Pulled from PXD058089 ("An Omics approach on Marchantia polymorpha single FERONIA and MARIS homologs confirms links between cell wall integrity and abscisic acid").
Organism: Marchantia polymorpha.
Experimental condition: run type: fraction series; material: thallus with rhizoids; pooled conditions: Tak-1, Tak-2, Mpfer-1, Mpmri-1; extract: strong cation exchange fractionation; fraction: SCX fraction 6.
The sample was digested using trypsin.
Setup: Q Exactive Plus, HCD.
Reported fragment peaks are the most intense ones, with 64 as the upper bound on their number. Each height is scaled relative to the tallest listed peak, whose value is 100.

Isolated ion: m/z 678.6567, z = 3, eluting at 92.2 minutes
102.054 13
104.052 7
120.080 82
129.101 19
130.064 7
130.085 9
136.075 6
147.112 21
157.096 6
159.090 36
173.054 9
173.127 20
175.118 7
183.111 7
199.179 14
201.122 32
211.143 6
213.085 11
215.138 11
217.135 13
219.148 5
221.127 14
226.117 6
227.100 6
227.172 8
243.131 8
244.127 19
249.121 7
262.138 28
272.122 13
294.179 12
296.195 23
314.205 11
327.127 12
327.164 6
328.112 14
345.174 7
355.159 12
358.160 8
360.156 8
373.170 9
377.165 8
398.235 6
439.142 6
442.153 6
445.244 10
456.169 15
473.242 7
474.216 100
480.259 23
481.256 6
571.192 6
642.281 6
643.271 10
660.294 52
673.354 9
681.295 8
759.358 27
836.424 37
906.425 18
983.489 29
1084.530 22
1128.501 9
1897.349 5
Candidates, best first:
1. VTLMLDPDNEFVWPDDK, probability 0.99
Monoisotopic mass: 2032.9452 Da; Precursor error: +1.5 ppm; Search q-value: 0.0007; Measured neutral mass: 2032.948 Da
What each peak is: 147.112: y1 | 262.138: y2 | 377.165: y3 | 474.216: y4 | 660.294: y5 | 759.358: y6 | 906.425: y7 | 681.295: y11++ | 201.122: b2 | 314.205: b3 | 445.244: b4 | 673.354: b6 | 129.101: y1-H2O | 130.085: y1-NH3 | 244.127: y2-H2O | 642.281: y5-H2O | 643.271: y5-NH3 | 183.111: b2-H2O | 296.195: b3-H2O | 173.127: a2 | 213.085: internal DP | 215.138: internal TL | 327.127: internal PDN | 328.112: internal DPD | 360.156: internal MLD | 442.153: internal DPDN | 456.169: internal PDNE | 473.242: internal LMLD | 102.054: imm(E) | 104.052: imm(M) | 120.080: imm(F) | 159.090: imm(W)